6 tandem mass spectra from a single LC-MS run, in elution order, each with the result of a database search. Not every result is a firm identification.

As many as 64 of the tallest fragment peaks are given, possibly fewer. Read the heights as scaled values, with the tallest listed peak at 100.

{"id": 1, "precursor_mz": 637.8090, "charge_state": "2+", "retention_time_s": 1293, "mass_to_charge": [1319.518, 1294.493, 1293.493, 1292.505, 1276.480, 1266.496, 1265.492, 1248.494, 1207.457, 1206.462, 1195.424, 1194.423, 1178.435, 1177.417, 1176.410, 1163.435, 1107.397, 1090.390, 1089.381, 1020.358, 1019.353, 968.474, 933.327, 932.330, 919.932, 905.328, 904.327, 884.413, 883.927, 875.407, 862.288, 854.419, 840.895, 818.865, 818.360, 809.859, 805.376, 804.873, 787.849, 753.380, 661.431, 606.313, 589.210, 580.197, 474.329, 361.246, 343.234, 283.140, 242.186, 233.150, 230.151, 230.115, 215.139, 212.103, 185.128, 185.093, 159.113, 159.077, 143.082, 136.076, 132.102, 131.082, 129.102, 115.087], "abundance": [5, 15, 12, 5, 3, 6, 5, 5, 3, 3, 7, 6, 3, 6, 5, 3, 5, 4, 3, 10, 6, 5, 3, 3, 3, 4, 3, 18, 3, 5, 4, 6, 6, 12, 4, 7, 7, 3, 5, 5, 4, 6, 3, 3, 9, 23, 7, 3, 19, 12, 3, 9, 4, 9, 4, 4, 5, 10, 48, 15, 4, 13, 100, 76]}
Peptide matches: no confident match
Precursor neutral mass: 1273.603 Da

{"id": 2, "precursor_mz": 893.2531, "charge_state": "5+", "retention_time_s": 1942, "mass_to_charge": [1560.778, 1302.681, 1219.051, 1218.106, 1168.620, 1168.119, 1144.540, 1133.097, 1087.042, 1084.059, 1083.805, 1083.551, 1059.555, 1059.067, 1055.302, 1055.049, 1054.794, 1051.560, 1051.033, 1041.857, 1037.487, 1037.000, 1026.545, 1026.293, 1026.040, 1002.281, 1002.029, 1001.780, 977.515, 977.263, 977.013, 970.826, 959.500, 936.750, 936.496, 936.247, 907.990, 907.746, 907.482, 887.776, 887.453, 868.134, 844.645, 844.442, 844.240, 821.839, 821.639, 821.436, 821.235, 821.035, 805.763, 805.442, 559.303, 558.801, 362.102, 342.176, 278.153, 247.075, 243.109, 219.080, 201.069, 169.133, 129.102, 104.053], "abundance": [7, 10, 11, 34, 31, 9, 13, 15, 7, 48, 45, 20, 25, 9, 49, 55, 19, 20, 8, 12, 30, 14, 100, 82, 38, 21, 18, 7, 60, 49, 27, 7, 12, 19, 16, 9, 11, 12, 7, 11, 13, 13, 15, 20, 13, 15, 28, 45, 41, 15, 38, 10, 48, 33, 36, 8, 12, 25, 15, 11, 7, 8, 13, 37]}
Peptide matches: unassigned
Precursor neutral mass: 4461.229 Da

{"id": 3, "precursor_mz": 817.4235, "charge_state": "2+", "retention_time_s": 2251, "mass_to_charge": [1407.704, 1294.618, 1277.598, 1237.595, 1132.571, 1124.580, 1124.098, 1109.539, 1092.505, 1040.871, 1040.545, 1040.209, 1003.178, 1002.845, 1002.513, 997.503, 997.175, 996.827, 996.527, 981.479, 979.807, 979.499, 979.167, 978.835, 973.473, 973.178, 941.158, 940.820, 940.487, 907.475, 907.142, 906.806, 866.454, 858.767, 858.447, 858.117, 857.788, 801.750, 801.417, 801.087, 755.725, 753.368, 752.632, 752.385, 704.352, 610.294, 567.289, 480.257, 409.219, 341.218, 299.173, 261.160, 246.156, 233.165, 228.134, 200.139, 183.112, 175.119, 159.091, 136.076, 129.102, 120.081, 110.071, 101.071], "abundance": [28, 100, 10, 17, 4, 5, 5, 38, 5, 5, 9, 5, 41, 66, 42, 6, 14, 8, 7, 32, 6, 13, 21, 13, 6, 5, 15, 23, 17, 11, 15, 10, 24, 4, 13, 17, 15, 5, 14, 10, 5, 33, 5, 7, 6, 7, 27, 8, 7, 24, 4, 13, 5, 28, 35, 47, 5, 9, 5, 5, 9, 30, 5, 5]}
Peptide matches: no confident match
Precursor neutral mass: 1632.832 Da
Seems to contain ions of: NLLGQQDLWSAYAR, charge 2, m/z 817.92; its peaks: y1 175.119, b2 228.134, y2 246.156, b3 341.218, y3 409.219, y4 480.257, y5 567.289, y6 753.368, y7 866.454, y8 981.479, y9 1109.539, y10 1237.595, y11 1294.618, y12 1407.704

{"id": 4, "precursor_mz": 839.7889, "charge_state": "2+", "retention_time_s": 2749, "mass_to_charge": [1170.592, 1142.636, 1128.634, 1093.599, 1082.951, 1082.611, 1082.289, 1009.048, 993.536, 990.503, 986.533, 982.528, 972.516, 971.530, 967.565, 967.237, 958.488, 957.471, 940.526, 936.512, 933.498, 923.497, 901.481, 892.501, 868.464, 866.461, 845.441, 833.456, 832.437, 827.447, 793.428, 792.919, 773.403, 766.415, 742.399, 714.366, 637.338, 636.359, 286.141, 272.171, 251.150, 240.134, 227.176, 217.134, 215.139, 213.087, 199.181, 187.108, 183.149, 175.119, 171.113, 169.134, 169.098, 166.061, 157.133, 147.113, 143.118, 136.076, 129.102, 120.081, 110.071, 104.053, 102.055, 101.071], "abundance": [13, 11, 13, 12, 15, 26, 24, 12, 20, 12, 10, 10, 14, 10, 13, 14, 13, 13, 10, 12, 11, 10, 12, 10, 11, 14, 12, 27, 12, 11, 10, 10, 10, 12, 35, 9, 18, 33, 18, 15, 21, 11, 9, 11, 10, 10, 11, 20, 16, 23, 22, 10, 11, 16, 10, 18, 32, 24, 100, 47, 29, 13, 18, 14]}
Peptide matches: unidentified
Precursor neutral mass: 1677.563 Da

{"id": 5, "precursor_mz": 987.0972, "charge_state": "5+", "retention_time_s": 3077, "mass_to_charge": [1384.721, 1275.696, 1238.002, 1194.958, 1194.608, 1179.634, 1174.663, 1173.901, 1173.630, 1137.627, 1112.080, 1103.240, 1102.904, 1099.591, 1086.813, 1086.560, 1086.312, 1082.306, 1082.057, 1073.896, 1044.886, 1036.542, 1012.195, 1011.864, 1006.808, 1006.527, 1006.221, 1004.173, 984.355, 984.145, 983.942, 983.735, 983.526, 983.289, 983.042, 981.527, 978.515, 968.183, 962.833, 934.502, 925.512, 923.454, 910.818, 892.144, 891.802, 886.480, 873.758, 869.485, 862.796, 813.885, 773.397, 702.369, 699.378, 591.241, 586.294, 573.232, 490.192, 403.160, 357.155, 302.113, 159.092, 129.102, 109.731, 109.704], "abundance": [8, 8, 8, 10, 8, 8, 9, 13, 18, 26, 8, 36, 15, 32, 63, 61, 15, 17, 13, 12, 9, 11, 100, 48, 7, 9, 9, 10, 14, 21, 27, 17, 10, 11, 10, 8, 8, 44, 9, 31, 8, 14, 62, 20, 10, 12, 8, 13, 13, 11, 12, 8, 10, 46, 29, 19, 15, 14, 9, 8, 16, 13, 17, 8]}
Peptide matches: unassigned
Precursor neutral mass: 4930.450 Da

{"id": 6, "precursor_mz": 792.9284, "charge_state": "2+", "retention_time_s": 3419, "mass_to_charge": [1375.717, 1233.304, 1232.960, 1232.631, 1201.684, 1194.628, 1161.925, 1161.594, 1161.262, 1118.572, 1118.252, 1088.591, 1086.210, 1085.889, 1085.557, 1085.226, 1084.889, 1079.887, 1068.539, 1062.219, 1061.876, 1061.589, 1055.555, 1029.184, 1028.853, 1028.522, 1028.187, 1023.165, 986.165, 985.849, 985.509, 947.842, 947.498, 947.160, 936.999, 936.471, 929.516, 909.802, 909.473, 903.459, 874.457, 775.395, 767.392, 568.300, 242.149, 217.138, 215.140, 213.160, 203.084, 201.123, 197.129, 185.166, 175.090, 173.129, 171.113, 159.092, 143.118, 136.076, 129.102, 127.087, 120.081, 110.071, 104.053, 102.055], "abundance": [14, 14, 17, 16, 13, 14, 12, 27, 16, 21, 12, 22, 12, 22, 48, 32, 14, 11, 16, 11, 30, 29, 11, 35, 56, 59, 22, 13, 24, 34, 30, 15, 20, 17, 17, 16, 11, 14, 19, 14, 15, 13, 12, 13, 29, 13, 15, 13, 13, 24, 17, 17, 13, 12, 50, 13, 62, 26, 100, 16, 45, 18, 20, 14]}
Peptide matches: no peptide assigned
Precursor neutral mass: 1583.842 Da

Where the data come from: The sample derives from Akkermansia muciniphila ATCC BAA-835. Conditions of this sample: strain: MucT (ATCC BAA-835); material: cells; medium: basal medium; treatment: vehicle control; time: 12 h. The peptides come from proteins digested with trypsin. Instrument used: Orbitrap Exploris 480. Fragmentation used: HCD.